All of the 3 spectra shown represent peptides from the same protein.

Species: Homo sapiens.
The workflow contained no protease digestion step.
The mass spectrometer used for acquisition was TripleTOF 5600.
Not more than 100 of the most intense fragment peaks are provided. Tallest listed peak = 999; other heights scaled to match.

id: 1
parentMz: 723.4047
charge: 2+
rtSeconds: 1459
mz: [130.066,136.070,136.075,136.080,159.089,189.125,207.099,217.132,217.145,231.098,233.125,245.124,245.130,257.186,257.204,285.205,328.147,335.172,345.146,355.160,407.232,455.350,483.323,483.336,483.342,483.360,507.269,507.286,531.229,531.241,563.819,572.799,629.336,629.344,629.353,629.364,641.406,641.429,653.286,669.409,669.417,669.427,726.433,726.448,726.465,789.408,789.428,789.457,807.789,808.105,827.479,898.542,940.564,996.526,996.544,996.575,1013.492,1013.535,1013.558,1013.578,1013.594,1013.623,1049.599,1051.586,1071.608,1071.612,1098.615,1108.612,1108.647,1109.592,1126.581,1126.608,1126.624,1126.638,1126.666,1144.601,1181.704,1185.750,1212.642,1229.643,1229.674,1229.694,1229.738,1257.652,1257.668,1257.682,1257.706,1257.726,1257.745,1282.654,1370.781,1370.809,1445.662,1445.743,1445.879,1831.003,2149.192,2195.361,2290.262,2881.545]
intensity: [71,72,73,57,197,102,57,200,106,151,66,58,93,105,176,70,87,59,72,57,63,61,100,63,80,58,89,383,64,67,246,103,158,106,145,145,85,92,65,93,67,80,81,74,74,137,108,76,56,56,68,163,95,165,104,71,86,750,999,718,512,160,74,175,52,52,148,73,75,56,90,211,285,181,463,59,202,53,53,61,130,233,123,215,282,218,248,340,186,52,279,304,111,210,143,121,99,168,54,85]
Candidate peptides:
- RKVVWGTADIMIG (secure)
Fragment annotation: 189.125 = y2 | 285.205 = b2 | 483.342 = b4 | 669.417 = b5 | 726.448 = b6 | 827.479 = b7 | 898.542 = b8 | 1013.558 = b9 | 507.286 = b9 2+ | 1126.638 = b10 | 563.819 = b10 2+ | 1257.682 = b11 | 629.344 = b11 2+ | 1370.781 = b12 | 996.526 = b9-NH3 | 1108.612 = b10-H2O | 1109.592 = b10-NH3 | 257.204 = a2 | 455.350 = a4 | 641.429 = a5 | 1229.694 = a11 | 345.146 = internal GTAD | 159.089 = immonium W

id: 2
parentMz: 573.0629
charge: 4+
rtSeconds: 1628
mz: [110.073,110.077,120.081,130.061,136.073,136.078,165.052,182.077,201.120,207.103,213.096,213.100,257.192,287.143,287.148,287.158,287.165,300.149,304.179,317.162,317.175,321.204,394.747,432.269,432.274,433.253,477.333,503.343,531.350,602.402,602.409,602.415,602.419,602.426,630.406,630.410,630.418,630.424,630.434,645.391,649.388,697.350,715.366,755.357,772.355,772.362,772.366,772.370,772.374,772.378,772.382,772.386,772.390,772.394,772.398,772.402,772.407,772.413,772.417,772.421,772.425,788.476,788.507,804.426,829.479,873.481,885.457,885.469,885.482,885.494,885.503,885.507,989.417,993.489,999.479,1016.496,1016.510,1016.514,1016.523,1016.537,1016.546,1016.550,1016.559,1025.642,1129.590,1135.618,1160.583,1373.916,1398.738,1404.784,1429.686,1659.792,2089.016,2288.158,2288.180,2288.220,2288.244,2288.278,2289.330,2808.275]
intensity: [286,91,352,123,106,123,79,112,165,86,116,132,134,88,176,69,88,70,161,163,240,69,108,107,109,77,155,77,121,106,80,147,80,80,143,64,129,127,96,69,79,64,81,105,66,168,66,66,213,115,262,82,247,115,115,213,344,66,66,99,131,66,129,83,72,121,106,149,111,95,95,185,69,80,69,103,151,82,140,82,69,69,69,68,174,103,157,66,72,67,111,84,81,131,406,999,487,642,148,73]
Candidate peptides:
- FRKVVWGTADIMIGFARGAHG (secure)
Fragment annotation: 213.100 = y2 | 715.366 = y7 | 772.386 = y8 | 885.469 = y9 | 1016.510 = y10 | 1129.590 = y11 | 1659.792 = y16 | 993.489 = y19 2+ | 304.179 = b2 | 432.274 = b3 | 531.350 = b4 | 630.410 = b5 | 873.481 = b7 | 1160.583 = b10 | 1404.784 = b12 | 755.357 = y8-NH3 | 999.479 = y10-NH3 | 1398.738 = y14-H2O | 287.148 = b2-NH3 | 503.343 = a4 | 602.415 = a5 | 110.073 = immonium H | 120.081 = immonium F

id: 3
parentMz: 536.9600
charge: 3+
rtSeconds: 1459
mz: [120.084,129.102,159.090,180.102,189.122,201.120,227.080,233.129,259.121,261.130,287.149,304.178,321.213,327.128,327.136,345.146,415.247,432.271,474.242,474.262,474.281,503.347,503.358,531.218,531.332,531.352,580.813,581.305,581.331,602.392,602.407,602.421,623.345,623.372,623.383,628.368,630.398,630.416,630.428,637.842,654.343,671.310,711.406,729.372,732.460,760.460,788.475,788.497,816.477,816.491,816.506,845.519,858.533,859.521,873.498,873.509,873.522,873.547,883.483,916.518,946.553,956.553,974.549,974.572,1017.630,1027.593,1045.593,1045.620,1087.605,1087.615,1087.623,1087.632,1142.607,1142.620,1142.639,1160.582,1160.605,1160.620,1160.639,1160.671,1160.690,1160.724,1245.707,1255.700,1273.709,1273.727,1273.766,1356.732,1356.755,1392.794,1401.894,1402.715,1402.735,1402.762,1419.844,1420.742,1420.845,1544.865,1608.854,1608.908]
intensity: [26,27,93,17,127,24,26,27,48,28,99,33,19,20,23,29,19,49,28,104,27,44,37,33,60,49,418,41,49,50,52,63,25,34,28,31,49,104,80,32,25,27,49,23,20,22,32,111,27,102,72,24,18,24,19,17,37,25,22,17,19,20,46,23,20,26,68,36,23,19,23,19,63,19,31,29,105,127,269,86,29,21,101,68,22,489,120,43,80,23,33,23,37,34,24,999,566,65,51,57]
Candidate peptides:
- FRKVVWGTADIM(ox)IG (secure)
Fragment annotation: 189.122 = y2 | 304.178 = b2 | 432.271 = b3 | 531.332 = b4 | 630.416 = b5 | 816.491 = b6 | 873.509 = b7 | 974.549 = b8 | 1045.593 = b9 | 1160.620 = b10 | 580.813 = b10 2+ | 1273.709 = b11 | 1420.742 = b12 | 729.372 = y8-CH4SO | 287.149 = b2-NH3 | 415.247 = b3-NH3 | 956.553 = b8-H2O | 1027.593 = b9-H2O | 1142.607 = b10-H2O | 1255.700 = b11-H2O | 1356.732 = b12-CH4SO | 1402.735 = b12-H2O | 120.084 = a1 | 503.347 = a4 | 602.407 = a5 | 788.497 = a6 | 845.519 = a7 | 946.553 = a8 | 1245.707 = a11 | 1608.854 = parent | 345.146 = internal GTAD | 159.090 = immonium W | 581.305 = b10 2+ M+1

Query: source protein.
Matrilysin (MMP7, P09237).

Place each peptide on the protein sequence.
FRKVVWGTADIMIG (144-157), FRKVVWGTADIMIGFARGAHG (144-164), RKVVWGTADIMIG (145-157).

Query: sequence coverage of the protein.
8% (21 of 267 residues).